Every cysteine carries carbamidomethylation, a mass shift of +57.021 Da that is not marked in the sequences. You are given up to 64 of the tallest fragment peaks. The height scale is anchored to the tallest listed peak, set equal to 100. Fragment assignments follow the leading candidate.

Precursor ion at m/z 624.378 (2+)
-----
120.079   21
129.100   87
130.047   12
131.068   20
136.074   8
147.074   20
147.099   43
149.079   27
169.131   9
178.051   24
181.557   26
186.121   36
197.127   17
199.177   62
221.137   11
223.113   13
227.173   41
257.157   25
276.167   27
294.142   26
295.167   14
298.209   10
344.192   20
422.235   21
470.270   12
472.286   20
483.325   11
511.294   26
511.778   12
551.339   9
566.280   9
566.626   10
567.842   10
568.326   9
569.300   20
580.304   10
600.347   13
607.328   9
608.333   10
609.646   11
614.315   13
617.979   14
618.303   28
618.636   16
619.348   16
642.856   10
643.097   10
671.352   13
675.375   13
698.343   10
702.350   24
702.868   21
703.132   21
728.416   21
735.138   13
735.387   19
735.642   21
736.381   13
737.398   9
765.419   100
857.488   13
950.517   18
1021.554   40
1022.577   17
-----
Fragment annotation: 147.074 = y1 +Q; 294.142 = y2 +F; 422.235 = y3 +K; 569.300 = y4 +F; 765.419 = y6 +PV; 511.294 = y9^2+ +AGK; 227.173 = b2 +LL; 298.209 = b3 +A; 483.325 = b5 +GK; 551.339 = b10^2+; 130.047 = y1-NH3; 199.177 = a2; 257.157 = int(AGK); 344.192 = int(PVF); 472.286 = int(KPVF); 120.079 = immonium F
Putative IDs: {"LLAGKPVFKFQ": "99%"}
Calculated mass: 1246.7438 Da
Bond coverage: 7 of 10
Protein: Secretoglobin family 1D member 1 (SCGB1D1, O95968)
Position in protein: 35-45
Species: Homo sapiens
Neutral mass: 1246.741 Da

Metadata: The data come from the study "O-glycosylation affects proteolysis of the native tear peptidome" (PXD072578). Species: Homo sapiens. Sample conditions: material: tear fluid; extract: endogenous peptides (10 kDa filtrate). Data were acquired on peptides that had not been treated with a protease. Fragmentation was carried out by HCD, with Orbitrap Eclipse as the instrument.